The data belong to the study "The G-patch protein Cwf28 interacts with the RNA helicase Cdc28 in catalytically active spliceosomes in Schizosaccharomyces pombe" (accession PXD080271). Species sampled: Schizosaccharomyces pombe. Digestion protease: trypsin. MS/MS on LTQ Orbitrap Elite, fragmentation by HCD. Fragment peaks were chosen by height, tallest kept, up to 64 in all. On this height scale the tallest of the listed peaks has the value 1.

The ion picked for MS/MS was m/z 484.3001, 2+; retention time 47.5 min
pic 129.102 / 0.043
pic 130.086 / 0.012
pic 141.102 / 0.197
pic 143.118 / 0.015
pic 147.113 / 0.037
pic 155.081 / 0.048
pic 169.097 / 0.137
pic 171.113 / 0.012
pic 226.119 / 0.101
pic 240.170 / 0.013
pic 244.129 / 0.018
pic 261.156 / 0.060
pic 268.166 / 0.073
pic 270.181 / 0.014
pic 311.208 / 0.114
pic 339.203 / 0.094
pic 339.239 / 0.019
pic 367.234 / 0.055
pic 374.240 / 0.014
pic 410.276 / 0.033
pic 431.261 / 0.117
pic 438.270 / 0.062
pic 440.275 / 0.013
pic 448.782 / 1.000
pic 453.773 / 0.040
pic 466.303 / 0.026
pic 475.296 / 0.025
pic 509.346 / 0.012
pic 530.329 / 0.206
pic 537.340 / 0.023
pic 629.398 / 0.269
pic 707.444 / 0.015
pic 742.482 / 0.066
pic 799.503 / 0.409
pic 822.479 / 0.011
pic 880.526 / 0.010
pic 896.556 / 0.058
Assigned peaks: y1 147.113 | y2 261.156 | y3 374.240 | y4 431.261 | y5 530.329 | y6 629.398 | y7 742.482 | y8 799.503 | y9 896.556 | y9^2+ 448.782 | b2 169.097 | b3 226.119 | b4 339.203 | b5 438.270 | b6 537.340 | b8 707.444 | y1-H2O 129.102 | y1-NH3 130.086 | y2-NH3 244.129 | a2 141.102 | a4 311.208 | a5 410.276 | a6 509.346 | precursor-H2O^2+ 475.296 | int GL-CO 143.118 | int PG 155.081 | int GL 171.113 | int PGL 268.166 | int GLV 270.181 | int PGLV 367.234 | int PGLVV 466.303
Peptide call: APGLVVGLNK
Probability correct: 99%
Modified residues: none
Chemical formula: C44H78N12O12
Calculated monoisotopic mass: 966.5862 Da
Precursor error: -0.6 ppm
Explained intensity: 97%
Backbone bonds with an ion: 9 of 9